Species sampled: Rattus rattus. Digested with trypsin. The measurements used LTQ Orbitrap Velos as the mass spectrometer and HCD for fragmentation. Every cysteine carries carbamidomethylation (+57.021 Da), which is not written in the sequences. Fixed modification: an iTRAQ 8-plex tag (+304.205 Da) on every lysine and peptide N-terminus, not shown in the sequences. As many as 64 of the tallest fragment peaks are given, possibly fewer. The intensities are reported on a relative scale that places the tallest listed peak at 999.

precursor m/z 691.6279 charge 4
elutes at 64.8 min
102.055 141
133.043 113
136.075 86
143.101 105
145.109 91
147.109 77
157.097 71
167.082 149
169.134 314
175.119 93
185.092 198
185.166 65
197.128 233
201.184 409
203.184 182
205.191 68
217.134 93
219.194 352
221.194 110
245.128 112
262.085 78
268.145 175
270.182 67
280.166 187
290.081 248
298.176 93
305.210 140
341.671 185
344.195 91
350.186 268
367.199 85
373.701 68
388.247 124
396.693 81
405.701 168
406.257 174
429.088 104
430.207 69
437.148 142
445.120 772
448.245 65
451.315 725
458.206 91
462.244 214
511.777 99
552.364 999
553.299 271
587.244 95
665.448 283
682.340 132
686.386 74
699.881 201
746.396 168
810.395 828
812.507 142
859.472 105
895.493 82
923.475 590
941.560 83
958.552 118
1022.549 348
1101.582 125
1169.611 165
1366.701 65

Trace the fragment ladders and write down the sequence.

The precursor's neutral mass is 2762.482 Da, given m/z 691.6279 and charge 4+.

y series from the C-terminal end, starting value H2O + H+ (19.018):
y1 451.315: +432.297 = K(+304.21)
y2 552.364: +101.049 = T
y3 665.448: +113.084 = L/I
y4 812.507: +147.059 = F
y5 941.560: +129.053 = E
y6 1101.582: +160.022 = C(+57.02)
End of the y ladder to MH+: 1661.91 = a gap that this step does not resolve

For the b series, read from the N-terminus and start from a proton (1.007):
b1 406.257: +405.250 = T with the terminal +304.21
b2 553.299: +147.042 = M(+15.99)
b3 682.340: +129.041 = E
b4 810.395: +128.055 = Q
b5 923.475: +113.080 = L/I
b6 1022.549: +99.074 = V
b7 1169.611: +147.062 = F

Given the precursor mass, the b ion at 1169.611 and the y ion at 1101.582 break bonds that are 493.30 apart: a gap that this step does not resolve

Together the steps give TM[Oxidation]EQLVF{493.30}CEFLTK, with each open stretch written as its mass. L is written for L/I.

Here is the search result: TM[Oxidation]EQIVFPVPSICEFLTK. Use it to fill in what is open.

The gap of 493.30 is PVPSI, calculated 493.290.
Whole peptide: calculated 2762.485 Da, measured 2762.482.

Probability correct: 99%
Fragment ions: 102.055 (immonium E); 133.043 (immonium C(cam)); 157.097 (internal PS-CO); 167.082 (internal PS-H2O); 169.134 (internal PV-CO); 185.092 (internal PS); 197.128 (internal PV); 217.134 (internal FP-CO); 245.128 (internal FP); 262.085 (internal CE-CO); 280.166 (internal PSI-H2O); 290.081 (internal CE); 298.176 (internal PSI); 305.210 (whole tag); 344.195 (internal VFP); 406.257 (b1); 437.148 (internal CEF); 451.315 (y1); 458.206 (internal PSIC); 552.364 (y2); 553.299 (b2); 587.244 (internal PSICE); 665.448 (y3); 682.340 (b3); 699.881 (y9^2); 746.396 (b4-CH4SO); 810.395 (b4); 812.507 (y4); 859.472 (b5-CH4SO); 895.493 (a5); 923.475 (b5); 941.560 (y5); 958.552 (b6-CH4SO); 1022.549 (b6); 1101.582 (y6); 1169.611 (b7)